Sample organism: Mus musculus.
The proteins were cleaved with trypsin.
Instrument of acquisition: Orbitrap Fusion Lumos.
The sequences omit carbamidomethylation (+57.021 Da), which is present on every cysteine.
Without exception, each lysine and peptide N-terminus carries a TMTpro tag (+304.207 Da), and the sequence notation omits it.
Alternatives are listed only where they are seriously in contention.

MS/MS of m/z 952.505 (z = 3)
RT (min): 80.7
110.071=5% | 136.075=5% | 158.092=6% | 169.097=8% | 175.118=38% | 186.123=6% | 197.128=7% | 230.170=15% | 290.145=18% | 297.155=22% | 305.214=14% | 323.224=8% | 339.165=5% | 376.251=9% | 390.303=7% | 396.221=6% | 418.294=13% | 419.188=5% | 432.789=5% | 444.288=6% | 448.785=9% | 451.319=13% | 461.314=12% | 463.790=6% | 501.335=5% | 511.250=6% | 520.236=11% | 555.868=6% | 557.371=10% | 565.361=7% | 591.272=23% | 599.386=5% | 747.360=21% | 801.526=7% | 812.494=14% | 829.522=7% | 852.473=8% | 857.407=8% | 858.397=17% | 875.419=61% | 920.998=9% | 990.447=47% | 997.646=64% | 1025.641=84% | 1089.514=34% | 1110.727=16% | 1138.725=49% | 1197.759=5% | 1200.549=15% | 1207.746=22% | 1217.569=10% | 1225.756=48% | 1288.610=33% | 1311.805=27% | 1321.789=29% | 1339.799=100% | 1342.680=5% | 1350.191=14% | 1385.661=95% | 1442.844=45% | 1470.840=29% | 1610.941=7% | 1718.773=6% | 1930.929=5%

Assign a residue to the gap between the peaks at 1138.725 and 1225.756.
Between the peaks lies a gap of 87.031, matching serine (S), for which the residue mass is 87.032.

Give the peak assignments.
175.118: y1+; 290.145: y2+; 419.188: y3+; 520.236: y4+; 591.272: y5+; 747.360: y7+; 875.419: y8+; 990.447: y9+; 1089.514: y10+; 1217.569: y11+; 1288.610: y12+; 1385.661: y13+; 461.314: b1+; 829.522: b5+; 463.790: b6++; 1025.641: b7+; 1138.725: b8+; 1225.756: b9+; 1339.799: b10+; 1470.840: b11+; 158.092: y1-NH3+; 857.407: y8-H2O+; 858.397: y8-NH3+; 1200.549: y11-NH3+; 557.371: b2-NH3+; 812.494: b5-NH3+; 1207.746: b9-H2O+; 1321.789: b10-H2O+; 801.526: a5+; 997.646: a7+; 1110.727: a8+; 1197.759: a9+; 1311.805: a10+; 1442.844: a11+; 169.097: internal PA; 197.128: internal PV; 297.155: internal PAQ; 396.221: internal PAQV; 511.250: internal PAQVD; 305.214: whole tag

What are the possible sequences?
RLPASPVISNMPAQVDQGVATEDR - firm